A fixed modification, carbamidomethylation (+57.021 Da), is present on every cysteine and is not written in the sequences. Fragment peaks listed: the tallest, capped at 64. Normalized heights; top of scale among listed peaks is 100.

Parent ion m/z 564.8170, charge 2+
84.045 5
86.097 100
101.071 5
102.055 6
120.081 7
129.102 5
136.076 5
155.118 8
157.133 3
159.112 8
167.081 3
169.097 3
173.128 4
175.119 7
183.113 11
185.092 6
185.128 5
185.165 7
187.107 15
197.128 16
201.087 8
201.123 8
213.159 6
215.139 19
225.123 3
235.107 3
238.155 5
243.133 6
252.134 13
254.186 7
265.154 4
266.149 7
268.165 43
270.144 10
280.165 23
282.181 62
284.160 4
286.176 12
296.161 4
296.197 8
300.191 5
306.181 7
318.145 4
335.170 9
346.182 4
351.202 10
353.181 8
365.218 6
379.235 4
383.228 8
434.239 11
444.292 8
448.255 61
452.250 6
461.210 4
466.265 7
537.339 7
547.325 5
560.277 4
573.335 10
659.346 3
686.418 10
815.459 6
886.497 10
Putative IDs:
  ELAELEGLVR 0.99
Share of listed intensity explained: 29% | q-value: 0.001 | Precursor neutral mass: 1127.619 Da | Residues whose order the peaks leave open: E1-L2, G7-V9
Matched peaks: y1 at 175.119; y4 at 444.292; y5 at 573.335; y6 at 686.418; y7 at 815.459; y8 at 886.497; b2 at 243.133; b2-H2O at 225.123; b3-H2O at 296.161; a1 at 102.055; a2 at 215.139; a3 at 286.176; imm. E-H2O at 84.045; imm. L/I at 86.097

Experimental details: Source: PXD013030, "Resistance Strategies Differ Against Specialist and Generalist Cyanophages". Recorded for this sample: organism: Synechococcus; treatment: cyanophage infection. Proteins were subjected to digestion with trypsin. Precursors were fragmented using HCD; instrument: Q Exactive.